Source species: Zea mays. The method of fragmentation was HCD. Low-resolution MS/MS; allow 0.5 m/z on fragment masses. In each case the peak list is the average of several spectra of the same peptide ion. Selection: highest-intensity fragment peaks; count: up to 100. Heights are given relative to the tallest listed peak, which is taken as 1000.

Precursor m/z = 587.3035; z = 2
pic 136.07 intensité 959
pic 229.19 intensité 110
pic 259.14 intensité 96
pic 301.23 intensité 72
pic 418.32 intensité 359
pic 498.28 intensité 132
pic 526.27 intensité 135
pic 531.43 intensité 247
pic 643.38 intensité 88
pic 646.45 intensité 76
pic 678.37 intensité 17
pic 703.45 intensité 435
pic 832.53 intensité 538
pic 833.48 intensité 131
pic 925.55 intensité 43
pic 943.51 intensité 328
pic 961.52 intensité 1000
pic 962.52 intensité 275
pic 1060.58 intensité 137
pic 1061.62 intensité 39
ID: LVEEGDIVDGK (0.99)
PTMs: none; Chemical formula: C50H84N12O20; Theoretical neutral mass: 1172.5925 Da; Share of listed intensity explained: 71%
Identified fragments: 301.23: y3-H2O | 418.32: y4 | 531.43: y5 | 643.38: b6 | 646.45: y6 | 703.45: y7 | 832.53: y8 | 833.48: y8 M+1 | 943.51: y9-H2O | 961.52: y9 | 962.52: y9 M+1 | 1060.58: y10 | 1061.62: y10 M+1